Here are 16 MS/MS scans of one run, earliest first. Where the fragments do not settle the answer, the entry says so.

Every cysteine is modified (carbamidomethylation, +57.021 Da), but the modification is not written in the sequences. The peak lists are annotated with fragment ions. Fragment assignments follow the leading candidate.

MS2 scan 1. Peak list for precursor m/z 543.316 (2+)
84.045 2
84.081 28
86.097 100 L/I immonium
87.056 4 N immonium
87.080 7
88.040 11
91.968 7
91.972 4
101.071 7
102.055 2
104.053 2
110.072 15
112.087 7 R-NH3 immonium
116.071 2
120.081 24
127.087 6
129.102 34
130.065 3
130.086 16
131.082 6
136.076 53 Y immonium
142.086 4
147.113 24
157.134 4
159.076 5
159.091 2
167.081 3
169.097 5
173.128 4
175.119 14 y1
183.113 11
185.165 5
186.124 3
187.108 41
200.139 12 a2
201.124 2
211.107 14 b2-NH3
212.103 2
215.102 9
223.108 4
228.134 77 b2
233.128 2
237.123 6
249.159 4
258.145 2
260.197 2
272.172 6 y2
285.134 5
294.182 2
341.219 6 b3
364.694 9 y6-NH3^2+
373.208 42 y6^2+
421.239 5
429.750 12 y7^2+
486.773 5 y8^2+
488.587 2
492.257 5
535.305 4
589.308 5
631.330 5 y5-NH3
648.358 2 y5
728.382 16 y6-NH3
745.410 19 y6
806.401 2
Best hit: LNLPYGRPR
Reliability: 85%

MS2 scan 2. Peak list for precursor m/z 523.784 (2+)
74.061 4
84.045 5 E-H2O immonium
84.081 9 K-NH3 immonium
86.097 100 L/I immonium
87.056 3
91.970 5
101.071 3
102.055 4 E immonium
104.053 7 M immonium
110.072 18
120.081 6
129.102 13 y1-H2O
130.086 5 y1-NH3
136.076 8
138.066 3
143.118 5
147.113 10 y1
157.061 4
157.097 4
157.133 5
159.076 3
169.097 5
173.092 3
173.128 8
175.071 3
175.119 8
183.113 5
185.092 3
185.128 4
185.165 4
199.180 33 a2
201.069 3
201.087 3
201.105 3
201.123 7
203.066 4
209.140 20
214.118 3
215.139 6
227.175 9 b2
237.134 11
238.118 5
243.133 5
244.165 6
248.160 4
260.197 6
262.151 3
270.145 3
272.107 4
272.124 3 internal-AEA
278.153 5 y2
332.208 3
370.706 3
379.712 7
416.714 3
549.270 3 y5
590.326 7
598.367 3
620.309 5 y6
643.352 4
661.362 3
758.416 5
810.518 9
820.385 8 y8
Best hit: LIAEAGVDMK
Reliability: 65%

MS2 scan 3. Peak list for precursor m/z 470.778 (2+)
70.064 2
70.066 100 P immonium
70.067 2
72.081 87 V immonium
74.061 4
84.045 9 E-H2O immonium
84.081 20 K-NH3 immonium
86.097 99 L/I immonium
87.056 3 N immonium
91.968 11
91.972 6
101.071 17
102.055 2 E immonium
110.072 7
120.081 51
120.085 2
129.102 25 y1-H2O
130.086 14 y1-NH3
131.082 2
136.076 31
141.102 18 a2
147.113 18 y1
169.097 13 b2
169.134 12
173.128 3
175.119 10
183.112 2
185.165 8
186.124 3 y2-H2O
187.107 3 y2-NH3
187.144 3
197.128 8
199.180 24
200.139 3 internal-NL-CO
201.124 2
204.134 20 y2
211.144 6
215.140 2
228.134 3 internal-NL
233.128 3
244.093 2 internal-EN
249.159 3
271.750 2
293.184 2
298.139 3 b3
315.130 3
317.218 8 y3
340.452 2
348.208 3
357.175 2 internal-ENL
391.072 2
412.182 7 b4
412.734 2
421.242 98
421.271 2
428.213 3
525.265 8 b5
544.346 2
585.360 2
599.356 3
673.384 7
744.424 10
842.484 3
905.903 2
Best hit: APENLVIGK
Reliability: 90%

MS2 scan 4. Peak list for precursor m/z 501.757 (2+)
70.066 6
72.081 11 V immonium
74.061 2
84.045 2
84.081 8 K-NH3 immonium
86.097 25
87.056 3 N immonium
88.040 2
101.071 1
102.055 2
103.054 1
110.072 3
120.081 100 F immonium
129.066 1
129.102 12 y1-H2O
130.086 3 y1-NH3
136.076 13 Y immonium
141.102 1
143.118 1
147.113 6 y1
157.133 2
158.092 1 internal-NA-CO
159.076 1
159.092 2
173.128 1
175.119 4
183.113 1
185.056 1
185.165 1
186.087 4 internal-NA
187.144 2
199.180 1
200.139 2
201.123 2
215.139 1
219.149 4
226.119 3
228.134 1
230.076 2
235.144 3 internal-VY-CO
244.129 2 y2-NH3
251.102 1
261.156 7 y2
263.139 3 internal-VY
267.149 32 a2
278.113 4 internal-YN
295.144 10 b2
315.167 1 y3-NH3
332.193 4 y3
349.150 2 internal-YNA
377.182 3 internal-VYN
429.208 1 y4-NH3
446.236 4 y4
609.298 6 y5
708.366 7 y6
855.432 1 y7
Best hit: FFVYNANK
Reliability: 99%

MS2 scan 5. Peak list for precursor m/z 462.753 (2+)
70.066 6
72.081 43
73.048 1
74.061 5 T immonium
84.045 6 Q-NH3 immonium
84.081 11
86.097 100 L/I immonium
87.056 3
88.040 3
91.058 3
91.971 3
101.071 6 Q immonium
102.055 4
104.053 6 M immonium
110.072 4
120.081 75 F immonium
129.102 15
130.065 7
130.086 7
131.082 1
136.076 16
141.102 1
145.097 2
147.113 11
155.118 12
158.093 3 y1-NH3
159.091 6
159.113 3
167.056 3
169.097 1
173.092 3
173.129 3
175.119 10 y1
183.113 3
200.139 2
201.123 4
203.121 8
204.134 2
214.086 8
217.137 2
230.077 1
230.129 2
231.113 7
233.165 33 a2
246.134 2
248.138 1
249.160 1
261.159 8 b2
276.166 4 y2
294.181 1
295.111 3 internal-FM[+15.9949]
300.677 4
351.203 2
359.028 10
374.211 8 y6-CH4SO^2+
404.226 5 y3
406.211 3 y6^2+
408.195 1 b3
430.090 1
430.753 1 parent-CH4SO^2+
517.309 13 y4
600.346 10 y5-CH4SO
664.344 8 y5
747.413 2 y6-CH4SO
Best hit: LFM[+15.9949]LQTR
Reliability: 90%

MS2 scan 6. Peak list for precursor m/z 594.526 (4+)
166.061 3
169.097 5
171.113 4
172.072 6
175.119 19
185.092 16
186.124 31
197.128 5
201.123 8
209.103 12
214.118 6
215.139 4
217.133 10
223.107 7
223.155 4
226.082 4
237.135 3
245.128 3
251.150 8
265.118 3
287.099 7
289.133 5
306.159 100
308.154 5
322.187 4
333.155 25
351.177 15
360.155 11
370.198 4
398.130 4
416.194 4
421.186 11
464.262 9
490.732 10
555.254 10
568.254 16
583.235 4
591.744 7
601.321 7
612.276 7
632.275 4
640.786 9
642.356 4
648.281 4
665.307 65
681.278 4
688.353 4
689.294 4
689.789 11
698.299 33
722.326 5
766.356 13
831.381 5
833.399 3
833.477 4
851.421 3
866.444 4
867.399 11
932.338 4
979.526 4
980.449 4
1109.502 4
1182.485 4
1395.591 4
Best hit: not identified

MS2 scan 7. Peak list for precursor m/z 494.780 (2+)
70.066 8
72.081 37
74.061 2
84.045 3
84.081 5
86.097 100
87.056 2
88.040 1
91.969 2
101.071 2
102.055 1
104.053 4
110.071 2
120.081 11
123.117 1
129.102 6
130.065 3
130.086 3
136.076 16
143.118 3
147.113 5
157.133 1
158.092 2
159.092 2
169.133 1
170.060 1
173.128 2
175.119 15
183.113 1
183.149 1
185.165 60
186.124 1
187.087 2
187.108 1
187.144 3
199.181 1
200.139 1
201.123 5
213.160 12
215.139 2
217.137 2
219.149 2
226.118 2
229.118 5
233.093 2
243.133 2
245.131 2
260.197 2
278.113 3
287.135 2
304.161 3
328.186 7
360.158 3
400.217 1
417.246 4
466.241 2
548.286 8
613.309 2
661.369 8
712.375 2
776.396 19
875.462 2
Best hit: unassigned

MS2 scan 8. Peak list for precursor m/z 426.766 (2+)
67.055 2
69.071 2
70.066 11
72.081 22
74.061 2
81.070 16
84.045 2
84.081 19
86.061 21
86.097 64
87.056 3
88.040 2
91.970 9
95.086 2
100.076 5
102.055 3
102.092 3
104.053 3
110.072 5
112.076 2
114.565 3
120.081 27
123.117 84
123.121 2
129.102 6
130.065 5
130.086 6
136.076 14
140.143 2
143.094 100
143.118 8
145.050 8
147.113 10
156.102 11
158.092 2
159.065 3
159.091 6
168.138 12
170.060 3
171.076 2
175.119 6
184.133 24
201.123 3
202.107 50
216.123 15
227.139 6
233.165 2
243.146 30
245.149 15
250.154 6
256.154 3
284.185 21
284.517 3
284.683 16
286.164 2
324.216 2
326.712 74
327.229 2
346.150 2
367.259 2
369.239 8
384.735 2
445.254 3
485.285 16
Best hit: no reliable match

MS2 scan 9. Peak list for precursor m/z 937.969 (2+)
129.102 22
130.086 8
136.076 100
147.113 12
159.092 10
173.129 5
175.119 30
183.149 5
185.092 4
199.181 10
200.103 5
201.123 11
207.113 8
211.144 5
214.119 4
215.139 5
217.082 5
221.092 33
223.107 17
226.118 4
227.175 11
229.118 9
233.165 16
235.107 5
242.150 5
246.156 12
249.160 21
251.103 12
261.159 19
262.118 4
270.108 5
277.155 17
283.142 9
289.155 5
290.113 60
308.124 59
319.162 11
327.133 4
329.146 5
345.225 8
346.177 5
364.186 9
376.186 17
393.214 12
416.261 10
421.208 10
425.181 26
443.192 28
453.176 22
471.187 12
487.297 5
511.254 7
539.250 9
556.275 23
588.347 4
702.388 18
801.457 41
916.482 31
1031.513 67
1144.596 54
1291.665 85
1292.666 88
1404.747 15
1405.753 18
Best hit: no reliable match

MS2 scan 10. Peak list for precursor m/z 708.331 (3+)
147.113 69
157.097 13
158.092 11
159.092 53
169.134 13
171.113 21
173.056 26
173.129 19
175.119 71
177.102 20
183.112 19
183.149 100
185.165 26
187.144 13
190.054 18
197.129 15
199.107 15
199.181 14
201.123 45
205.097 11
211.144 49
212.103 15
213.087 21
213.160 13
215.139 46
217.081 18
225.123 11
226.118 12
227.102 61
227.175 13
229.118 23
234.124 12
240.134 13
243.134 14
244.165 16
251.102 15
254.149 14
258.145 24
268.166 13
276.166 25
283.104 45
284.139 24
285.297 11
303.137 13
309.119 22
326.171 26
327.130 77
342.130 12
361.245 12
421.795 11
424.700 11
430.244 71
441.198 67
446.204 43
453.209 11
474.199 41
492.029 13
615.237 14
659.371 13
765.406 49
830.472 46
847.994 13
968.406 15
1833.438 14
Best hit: unidentified

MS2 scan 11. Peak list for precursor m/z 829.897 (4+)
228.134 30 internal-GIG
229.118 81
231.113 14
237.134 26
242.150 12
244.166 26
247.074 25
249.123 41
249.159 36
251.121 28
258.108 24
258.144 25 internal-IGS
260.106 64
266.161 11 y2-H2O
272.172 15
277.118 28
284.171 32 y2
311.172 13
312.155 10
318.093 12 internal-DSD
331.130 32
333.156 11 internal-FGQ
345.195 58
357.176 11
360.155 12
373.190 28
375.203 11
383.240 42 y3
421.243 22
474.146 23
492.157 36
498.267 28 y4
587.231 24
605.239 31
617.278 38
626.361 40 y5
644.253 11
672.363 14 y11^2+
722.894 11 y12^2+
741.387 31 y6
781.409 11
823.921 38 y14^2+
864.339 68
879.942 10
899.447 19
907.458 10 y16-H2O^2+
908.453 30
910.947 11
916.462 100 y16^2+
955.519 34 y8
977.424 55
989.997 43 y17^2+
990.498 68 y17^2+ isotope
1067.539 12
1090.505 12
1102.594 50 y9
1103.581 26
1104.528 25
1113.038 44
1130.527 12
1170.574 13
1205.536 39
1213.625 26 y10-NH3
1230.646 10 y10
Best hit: AM[+15.9949]GIGSDSDIIDM[+15.9949]FGQSDTLQFTLDKDVHK
Reliability: 90%

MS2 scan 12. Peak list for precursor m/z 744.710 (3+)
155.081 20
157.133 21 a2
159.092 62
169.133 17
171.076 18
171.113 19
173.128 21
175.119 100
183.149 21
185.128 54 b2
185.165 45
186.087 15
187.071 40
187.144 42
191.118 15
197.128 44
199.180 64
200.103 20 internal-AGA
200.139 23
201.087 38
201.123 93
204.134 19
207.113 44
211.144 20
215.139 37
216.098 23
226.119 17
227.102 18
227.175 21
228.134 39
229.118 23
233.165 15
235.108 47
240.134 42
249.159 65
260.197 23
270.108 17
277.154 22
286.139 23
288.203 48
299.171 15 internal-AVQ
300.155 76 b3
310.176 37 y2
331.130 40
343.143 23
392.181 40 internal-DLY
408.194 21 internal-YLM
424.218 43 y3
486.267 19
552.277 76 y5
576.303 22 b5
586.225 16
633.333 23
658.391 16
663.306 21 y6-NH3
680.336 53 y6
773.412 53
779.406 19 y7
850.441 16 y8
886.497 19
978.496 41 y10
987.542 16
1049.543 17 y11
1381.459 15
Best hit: LADLYLMYAEAGAAVQGANYK
Reliability: 99%

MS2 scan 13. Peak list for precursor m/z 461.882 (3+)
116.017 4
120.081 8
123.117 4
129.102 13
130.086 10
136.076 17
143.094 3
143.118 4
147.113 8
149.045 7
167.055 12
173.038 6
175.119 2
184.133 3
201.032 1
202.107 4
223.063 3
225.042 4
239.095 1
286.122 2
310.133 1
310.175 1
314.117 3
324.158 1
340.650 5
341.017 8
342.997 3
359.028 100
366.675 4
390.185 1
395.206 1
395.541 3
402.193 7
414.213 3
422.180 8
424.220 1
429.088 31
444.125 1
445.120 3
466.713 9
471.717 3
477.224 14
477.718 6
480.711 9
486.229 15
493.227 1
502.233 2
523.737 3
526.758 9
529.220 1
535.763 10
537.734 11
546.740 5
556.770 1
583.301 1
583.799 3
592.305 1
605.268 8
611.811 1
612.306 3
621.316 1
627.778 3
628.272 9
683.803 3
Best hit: unidentified

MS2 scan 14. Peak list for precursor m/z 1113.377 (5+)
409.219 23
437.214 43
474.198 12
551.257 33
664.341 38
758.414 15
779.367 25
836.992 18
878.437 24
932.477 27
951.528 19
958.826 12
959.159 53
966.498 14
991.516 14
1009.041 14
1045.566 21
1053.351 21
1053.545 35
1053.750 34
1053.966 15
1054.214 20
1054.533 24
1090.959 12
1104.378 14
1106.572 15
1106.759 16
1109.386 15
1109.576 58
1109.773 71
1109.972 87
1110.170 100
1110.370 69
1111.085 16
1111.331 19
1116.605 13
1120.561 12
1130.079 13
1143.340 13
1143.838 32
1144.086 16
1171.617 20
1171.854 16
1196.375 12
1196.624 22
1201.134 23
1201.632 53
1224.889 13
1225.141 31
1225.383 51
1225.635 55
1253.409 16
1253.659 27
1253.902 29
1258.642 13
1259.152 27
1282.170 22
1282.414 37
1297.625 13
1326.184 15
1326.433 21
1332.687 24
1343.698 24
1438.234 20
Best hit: not identified

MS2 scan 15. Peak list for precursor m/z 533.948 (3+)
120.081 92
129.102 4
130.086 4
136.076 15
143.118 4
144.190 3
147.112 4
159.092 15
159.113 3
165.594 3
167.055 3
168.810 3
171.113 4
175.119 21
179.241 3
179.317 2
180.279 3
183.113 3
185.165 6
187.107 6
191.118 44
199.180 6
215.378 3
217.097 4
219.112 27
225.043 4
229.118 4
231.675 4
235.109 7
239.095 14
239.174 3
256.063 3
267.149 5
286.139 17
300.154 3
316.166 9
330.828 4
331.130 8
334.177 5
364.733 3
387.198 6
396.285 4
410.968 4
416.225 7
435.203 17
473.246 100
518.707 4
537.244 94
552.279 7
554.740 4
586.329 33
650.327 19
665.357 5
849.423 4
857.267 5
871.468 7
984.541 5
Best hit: unknown

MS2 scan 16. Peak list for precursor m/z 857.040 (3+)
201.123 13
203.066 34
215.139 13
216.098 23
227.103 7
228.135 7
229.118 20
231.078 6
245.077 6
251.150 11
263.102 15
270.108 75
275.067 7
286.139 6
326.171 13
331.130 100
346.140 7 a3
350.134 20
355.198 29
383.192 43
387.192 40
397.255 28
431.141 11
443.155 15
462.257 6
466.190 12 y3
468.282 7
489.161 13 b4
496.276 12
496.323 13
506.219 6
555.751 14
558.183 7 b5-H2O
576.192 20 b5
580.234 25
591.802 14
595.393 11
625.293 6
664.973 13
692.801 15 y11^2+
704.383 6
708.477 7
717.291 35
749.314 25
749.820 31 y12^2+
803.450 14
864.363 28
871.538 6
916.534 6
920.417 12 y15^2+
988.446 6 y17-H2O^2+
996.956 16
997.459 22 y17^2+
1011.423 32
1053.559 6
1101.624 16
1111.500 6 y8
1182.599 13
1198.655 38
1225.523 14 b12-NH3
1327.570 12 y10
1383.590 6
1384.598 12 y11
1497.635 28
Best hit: [-17.0265]-QDFDSPGDLINGTDVFFHDMCR
Reliability: 70%

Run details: Enzyme used for proteolysis: trypsin. Acquisition details: instrument Q Exactive, fragmentation HCD.